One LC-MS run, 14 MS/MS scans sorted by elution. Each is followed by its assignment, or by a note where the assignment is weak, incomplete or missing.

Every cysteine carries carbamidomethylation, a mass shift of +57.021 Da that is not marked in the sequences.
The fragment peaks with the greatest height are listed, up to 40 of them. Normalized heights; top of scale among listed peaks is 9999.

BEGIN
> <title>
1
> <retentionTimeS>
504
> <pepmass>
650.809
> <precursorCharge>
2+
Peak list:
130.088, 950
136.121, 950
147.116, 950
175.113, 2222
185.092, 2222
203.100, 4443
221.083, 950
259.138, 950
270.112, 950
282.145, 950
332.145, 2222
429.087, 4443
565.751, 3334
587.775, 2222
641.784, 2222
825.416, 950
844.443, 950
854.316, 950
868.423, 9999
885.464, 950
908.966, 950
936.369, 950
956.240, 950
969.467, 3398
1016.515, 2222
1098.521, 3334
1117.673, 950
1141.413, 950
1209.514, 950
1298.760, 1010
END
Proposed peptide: TTETPM(ox)QVSYK
Assignment confidence: 90%
Mods: oxidation on M6
Cleavages seen: 4 of 10
Observed mass: 1299.603 Da
Peak labels: y(1)-NH3 at 130.09 | y(1) at 147.12 | b(2)-H2O at 185.09 | b(2) at 203.10 | b(3) at 332.15 | y(7) at 868.42 | y(8) at 969.47 | y(9) at 1098.52

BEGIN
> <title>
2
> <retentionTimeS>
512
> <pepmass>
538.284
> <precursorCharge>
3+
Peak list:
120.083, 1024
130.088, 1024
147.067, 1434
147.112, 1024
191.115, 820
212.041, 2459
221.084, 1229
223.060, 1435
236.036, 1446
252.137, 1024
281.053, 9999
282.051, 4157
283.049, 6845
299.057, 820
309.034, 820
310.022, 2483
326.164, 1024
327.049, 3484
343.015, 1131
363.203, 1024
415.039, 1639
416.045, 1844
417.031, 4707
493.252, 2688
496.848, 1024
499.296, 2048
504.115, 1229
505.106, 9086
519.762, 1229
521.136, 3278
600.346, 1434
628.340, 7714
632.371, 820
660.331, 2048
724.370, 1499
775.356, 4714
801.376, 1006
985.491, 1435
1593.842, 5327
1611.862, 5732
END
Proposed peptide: RLTAGEPLDEQQQK
Assignment confidence: 90%
Mods: none
Cleavages seen: 6 of 13
Observed mass: 1611.830 Da
Peak labels: y(1)-NH3 at 130.09 | y(1) at 147.11 | b(7)^2 at 363.20 | y(8)^2 at 493.25 | b(5) at 499.30 | a(6) at 600.35 | b(6) at 628.34 | y(5) at 660.33 | y(6) at 775.36 | y(8) at 985.49

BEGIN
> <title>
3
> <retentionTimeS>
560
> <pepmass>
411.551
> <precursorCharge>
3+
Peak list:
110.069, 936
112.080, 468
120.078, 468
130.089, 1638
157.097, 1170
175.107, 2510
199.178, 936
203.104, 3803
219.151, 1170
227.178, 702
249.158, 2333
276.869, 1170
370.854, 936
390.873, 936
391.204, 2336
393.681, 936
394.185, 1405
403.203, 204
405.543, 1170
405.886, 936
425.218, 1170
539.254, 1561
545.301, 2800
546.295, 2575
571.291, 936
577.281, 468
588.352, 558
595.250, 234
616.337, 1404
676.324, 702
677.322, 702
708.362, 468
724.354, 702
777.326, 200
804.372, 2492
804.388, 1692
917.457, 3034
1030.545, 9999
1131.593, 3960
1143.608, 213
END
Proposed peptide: TTLLQHNYSR
Assignment confidence: 99%
Mods: none
Cleavages seen: 7 of 9
Observed mass: 1231.631 Da
Peak labels: H immonium at 110.07 | a(2) at 175.11 | b(2) at 203.10 | internal LL at 227.18 | y(6)-H2O^2 at 393.68 | y(6)-NH3^2 at 394.19 | precursor-H2O^3 at 405.54 | y(3) at 425.22 | y(4) at 539.25 | y(5) at 676.32 | y(6) at 804.37 | y(7) at 917.46 | y(8) at 1030.55 | y(9) at 1131.59

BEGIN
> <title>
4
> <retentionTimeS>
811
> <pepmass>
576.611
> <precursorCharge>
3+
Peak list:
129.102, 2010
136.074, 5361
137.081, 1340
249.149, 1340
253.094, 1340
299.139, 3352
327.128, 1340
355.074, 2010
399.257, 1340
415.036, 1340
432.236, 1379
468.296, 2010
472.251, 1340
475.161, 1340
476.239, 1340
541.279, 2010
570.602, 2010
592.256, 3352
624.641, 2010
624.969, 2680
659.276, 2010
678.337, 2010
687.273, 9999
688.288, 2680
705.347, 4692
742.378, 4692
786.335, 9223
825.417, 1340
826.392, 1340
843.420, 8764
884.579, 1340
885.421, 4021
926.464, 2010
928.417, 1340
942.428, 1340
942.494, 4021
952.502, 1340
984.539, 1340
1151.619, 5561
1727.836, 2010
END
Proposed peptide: DHGDYVVVTNCAHLK
Assignment confidence: 90%
Mods: only the fixed ones
Cleavages seen: 6 of 14
Observed mass: 1726.811 Da
Peak labels: y(1)-H2O at 129.10 | Y immonium at 136.07 | b(2) at 253.09 | y(4) at 468.30 | precursor-H2O^3 at 570.60 | b(6) at 687.27 | y(6) at 742.38 | b(7) at 786.34 | y(7)-H2O at 825.42 | y(7)-NH3 at 826.39 | y(7) at 843.42 | b(8) at 885.42 | y(8) at 942.49 | precursor at 1727.84

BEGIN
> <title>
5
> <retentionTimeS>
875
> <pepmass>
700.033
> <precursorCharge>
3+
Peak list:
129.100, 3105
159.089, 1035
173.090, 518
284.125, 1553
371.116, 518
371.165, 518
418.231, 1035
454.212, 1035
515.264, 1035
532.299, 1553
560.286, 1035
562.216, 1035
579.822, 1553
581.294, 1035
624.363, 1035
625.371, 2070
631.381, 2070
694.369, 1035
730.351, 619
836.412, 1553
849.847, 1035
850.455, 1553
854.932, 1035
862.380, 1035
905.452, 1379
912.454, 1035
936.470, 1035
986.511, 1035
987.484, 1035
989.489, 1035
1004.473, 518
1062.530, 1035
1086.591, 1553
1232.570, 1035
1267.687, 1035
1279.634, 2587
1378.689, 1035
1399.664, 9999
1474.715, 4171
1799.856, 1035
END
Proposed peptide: KVAEPVPEWNDTTVAGEKK
Assignment confidence: 90%
Mods: none
Cleavages seen: 6 of 18
Observed mass: 2097.077 Da
Peak labels: y(1)-H2O at 129.10 | W immonium at 159.09 | y(5) at 532.30 | b(6) at 624.36 | y(6) at 631.38 | b(8) at 850.46 | y(10) at 1062.53 | y(13) at 1474.72 | y(16) at 1799.86

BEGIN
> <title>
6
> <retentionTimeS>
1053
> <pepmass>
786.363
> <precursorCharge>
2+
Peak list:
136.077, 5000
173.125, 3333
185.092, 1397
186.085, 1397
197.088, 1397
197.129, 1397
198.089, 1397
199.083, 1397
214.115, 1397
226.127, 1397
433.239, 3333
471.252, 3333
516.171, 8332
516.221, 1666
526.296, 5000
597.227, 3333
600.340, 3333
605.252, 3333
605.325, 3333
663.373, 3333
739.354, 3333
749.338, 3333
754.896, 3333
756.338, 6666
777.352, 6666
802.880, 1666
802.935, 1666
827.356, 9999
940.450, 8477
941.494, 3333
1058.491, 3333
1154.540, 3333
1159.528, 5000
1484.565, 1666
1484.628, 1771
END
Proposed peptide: VNGM(ox)DVLACYQASK
Assignment confidence: 90%
Mods: oxidation on M4
Cleavages seen: 6 of 13
Observed mass: 1570.711 Da
Peak labels: Y immonium at 136.08 | b(2)-NH3 at 197.09 | b(2) at 214.12 | y(4) at 433.24 | b(5)-NH3 at 516.17 | y(6) at 756.34 | precursor-H2O^2 at 777.35 | y(7) at 827.36 | y(8) at 940.45 | y(10) at 1154.54

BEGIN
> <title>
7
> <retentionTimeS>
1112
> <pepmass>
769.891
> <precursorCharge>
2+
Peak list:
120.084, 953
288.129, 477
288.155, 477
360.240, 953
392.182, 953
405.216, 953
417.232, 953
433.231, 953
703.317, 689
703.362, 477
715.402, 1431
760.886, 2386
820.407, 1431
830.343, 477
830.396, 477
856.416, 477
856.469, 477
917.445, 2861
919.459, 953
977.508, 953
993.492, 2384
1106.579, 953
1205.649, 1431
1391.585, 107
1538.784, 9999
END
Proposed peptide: EGFVIYDAHFKGR
Assignment confidence: 90%
Mods: none
Cleavages seen: 5 of 12
Observed mass: 1537.767 Da
Peak labels: F immonium at 120.08 | y(3) at 360.24 | internal IYD at 392.18 | y(6) at 715.40 | precursor-H2O^2 at 760.89 | y(8) at 993.49 | y(9) at 1106.58 | y(10) at 1205.65 | precursor at 1538.78

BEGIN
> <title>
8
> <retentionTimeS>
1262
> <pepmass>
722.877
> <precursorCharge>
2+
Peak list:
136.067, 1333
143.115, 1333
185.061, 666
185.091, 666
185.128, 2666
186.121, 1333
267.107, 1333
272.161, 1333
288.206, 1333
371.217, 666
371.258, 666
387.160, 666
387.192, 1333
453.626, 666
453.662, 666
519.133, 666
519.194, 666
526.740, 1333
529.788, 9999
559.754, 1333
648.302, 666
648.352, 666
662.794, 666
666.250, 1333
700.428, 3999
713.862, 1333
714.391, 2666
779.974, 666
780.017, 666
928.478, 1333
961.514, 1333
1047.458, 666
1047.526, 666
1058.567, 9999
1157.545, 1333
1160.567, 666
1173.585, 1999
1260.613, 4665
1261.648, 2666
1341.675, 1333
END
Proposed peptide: ALSDPTCPTTLLR
Assignment confidence: 99%
Mods: only the fixed ones
Cleavages seen: 6 of 12
Observed mass: 1443.739 Da
Peak labels: b(2) at 185.13 | b(3) at 272.16 | y(2) at 288.21 | b(4) at 387.19 | y(9)^2 at 529.79 | y(6) at 700.43 | precursor-H2O^2 at 713.86 | y(8) at 961.51 | y(9) at 1058.57 | b(11) at 1157.55 | y(10) at 1173.59 | y(11) at 1260.61

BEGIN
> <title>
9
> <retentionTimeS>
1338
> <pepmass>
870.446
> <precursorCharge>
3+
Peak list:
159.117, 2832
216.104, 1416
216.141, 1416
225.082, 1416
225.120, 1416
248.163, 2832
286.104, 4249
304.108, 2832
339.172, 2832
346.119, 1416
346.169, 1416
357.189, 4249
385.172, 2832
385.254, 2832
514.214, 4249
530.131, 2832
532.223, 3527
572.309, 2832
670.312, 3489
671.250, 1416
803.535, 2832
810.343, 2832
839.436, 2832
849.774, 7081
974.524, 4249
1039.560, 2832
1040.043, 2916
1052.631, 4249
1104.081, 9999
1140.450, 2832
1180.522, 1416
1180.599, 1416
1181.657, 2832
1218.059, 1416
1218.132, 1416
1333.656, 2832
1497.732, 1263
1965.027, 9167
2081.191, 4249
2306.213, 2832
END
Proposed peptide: ESSVEIDDETPLLESQAPSPPIKK
Assignment confidence: 90%
Mods: none
Cleavages seen: 6 of 23
Observed mass: 2608.316 Da
Peak labels: b(3)-H2O at 286.10 | b(4)-H2O at 385.17 | b(5)-H2O at 514.21 | b(5) at 532.22 | y(19)^2 at 1039.56 | y(10) at 1052.63 | y(20)^2 at 1104.08 | y(11) at 1181.66 | y(18) at 1965.03 | y(21) at 2306.21

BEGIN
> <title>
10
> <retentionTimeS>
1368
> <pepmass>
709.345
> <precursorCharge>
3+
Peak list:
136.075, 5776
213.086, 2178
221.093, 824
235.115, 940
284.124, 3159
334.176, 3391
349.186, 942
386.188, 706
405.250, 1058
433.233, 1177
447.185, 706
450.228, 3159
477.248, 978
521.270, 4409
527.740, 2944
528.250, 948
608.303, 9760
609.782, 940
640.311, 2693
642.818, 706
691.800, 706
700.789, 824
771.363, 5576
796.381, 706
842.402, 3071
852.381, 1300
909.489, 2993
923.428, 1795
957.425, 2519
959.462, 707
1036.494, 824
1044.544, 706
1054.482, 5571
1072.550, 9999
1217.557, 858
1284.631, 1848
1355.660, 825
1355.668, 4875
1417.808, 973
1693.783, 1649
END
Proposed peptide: YGLVPHELYPDAYSATSSR
Assignment confidence: 99%
Mods: none
Cleavages seen: 12 of 18
Observed mass: 2125.013 Da
Peak labels: Y immonium at 136.08 | internal PD at 213.09 | b(2) at 221.09 | internal PDA at 284.12 | b(3) at 334.18 | y(3) at 349.19 | y(7)^2 at 386.19 | internal YPDA at 447.19 | y(4) at 450.23 | internal PHEL at 477.25 | y(5) at 521.27 | y(10)^2 at 527.74 | y(6) at 608.30 | internal PHELY at 640.31 | b(11)^2 at 642.82 | y(7) at 771.36 | y(8) at 842.40 | b(8) at 909.49 | y(9) at 957.43 | y(10) at 1054.48 | b(9) at 1072.55 | y(11) at 1217.56 | b(11) at 1284.63 | b(12) at 1355.66 | y(15) at 1693.78

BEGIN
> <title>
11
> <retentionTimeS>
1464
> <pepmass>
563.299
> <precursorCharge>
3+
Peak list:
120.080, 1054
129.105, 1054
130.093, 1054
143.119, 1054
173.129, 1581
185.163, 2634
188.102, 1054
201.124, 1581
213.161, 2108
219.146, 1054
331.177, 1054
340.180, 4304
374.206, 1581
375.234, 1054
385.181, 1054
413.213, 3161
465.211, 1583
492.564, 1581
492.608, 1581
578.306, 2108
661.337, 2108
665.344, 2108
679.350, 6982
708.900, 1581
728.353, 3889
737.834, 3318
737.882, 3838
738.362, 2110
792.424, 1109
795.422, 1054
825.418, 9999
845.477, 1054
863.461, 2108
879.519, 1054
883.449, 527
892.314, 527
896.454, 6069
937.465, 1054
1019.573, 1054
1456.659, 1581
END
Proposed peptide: HINVNTIAPGFFETK
Assignment confidence: 90%
Mods: none
Cleavages seen: 5 of 14
Observed mass: 1686.875 Da
Peak labels: F immonium at 120.08 | b(6)-H2O^2 at 331.18 | b(6)^2 at 340.18 | y(7)^2 at 413.21 | b(5) at 578.31 | b(6)-H2O at 661.34 | b(6) at 679.35 | y(6) at 728.35 | b(7) at 792.42 | y(7) at 825.42 | b(8)-H2O at 845.48 | b(8) at 863.46 | y(8) at 896.45

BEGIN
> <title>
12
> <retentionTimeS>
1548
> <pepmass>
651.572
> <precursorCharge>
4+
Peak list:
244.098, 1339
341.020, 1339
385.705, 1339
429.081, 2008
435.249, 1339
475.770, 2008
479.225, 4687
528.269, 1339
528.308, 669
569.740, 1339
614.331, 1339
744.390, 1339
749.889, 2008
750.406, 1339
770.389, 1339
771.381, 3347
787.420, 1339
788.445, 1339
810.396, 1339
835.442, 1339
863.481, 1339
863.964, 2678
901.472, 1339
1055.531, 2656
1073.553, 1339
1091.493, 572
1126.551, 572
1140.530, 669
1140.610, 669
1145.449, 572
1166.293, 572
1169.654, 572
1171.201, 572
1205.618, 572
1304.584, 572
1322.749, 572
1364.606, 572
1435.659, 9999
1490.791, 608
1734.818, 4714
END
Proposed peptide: LRWGEQVDALPVMEREEFNER
Assignment confidence: 90%
Mods: none
Cleavages seen: 5 of 20
Observed mass: 2602.259 Da
Peak labels: b(6)^2 at 385.71 | y(11)^3 at 479.23 | b(9)^2 at 528.27 | b(6) at 770.39 | y(13)^2 at 810.40 | b(9) at 1055.53 | y(8)-NH3 at 1091.49 | y(11) at 1435.66 | y(14) at 1734.82

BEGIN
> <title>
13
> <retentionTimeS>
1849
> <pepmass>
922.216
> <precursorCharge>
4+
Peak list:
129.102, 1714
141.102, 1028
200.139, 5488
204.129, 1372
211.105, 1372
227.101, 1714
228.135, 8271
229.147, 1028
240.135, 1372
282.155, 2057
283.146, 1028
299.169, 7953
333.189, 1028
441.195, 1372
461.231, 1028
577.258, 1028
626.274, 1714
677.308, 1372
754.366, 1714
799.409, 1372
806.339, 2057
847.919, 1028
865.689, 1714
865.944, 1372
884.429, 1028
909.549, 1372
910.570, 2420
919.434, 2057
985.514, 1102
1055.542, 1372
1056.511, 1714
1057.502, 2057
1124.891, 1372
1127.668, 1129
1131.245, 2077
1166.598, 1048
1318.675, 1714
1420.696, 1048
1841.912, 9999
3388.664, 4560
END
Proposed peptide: NLAPEVDNAKFEEIFKPFGPVTSVHLETDQEGK
Assignment confidence: 60%
Observed mass: 3684.835 Da
Peak labels: y(1)-H2O at 129.10 | a(2) at 200.14 | b(2)-NH3 at 211.11 | b(2) at 228.14 | b(3) at 299.17 | internal PEVD at 441.20 | y(4) at 461.23 | internal PEVDNA at 626.27 | y(6) at 677.31 | y(7) at 806.34 | y(8) at 919.43 | y(9) at 1056.51

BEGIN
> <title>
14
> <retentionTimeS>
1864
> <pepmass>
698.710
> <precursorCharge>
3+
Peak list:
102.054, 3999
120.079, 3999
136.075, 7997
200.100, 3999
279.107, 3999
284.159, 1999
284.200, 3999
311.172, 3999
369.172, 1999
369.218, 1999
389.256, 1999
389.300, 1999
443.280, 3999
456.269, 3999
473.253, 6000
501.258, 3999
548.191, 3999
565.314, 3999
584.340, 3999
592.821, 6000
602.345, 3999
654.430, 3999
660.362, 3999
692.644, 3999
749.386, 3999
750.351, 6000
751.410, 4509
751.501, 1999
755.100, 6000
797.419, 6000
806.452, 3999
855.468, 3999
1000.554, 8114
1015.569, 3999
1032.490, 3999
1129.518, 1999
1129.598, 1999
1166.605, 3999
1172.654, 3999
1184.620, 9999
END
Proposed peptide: AVLEASPEIPSPMIGIVENK
Assignment confidence: 90%
Mods: none
Cleavages seen: 5 of 19
Observed mass: 2093.108 Da
Peak labels: E immonium at 102.05 | b(3) at 284.20 | y(5)-H2O at 584.34 | y(11)^2 at 592.82 | y(5) at 602.35 | b(8) at 797.42 | y(9) at 1000.55 | y(11)-H2O at 1166.61 | y(11) at 1184.62

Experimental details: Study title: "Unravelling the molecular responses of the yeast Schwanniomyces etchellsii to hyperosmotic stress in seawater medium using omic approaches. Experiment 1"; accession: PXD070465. Sample conditions: organism: Schwanniomyces etchellsii; strain: CECT 11406; material: yeast cells. Proteins were digested with trypsin. Instrument used: TripleTOF 6600+.